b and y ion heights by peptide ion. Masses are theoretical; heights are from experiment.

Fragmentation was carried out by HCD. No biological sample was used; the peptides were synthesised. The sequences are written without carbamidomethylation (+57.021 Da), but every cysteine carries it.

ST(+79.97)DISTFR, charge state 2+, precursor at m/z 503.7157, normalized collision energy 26
(175.119 | 6) (y1),
(269.053 | 7) (b2),
(322.187 | 5) (y2),
(384.080 | 5) (b3),
(423.235 | 17) (y3),
(497.164 | 2) (b4),
(510.267 | 100) (y4),
(623.351 | 38) (y5),
(738.378 | 34) (y6)

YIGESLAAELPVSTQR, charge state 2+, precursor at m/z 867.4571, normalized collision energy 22
(277.155 | 8) (b2),
(404.225 | 5) (y3),
(463.219 | 11) (b4),
(491.257 | 16) (y4),
(550.251 | 5) (b5),
(663.335 | 18) (b6),
(687.378 | 100) (y6),
(729.383 | 11) (y14^2),
(734.372 | 21) (b7),
(800.462 | 42) (y7),
(805.409 | 16) (b8),
(929.505 | 39) (y8),
(934.452 | 24) (b9),
(1000.542 | 47) (y9),
(1047.536 | 32) (b10),
(1071.579 | 42) (y10),
(1184.663 | 8) (y11),
(1243.657 | 3) (b12),
(1271.695 | 11) (y12),
(1457.759 | 5) (y14)

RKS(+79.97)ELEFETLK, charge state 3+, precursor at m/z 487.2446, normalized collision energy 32
(147.113 | 53) (y1),
(260.197 | 22) (y2),
(285.203 | 35) (b2),
(291.126 | 4) (b4^2),
(319.181 | 8) (y5^2),
(347.668 | 7) (b5^2),
(361.245 | 36) (y3),
(412.189 | 8) (b6^2),
(440.245 | 3) (y7^2),
(485.723 | 5) (b7^2),
(490.287 | 35) (y4),
(550.245 | 9) (b8^2),
(581.244 | 6) (b4),
(600.768 | 8) (b9^2),
(637.356 | 100) (y5),
(694.328 | 8) (b5),
(766.398 | 74) (y6),
(823.371 | 11) (b6),
(879.482 | 11) (y7)

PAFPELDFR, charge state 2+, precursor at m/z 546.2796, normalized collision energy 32
(169.097 | 83) (b2),
(175.119 | 4) (y1),
(316.166 | 21) (b3),
(322.187 | 52) (y2),
(388.701 | 21) (y6^2),
(437.214 | 3) (y3),
(462.235 | 11) (y7^2),
(550.298 | 8) (y4),
(679.341 | 8) (y5),
(770.372 | 3) (b7),
(776.394 | 100) (y6),
(923.462 | 30) (y7),
(994.499 | 19) (y8)

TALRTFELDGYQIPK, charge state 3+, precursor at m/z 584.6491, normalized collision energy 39
(147.113 | 21) (y1),
(173.092 | 21) (b2),
(244.166 | 100) (y2),
(286.176 | 1) (b3),
(357.250 | 10) (y3),
(442.277 | 11) (b4),
(485.308 | 4) (y4),
(543.325 | 8) (b5),
(648.372 | 10) (y5),
(690.393 | 21) (b6),
(705.393 | 11) (y6),
(819.436 | 56) (b7),
(820.420 | 35) (y7),
(933.504 | 6) (y8),
(1047.547 | 5) (b9),
(1104.568 | 5) (b10),
(1267.632 | 2) (b11)

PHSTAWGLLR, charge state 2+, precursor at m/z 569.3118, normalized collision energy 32
(175.119 | 10) (y1),
(235.119 | 85) (b2),
(322.151 | 4) (b3),
(458.309 | 6) (y4),
(494.236 | 2) (b5),
(520.785 | 44) (y9^2),
(644.388 | 10) (y5),
(715.425 | 10) (y6),
(816.473 | 25) (y7),
(850.421 | 2) (b8),
(903.505 | 100) (y8),
(1040.564 | 8) (y9)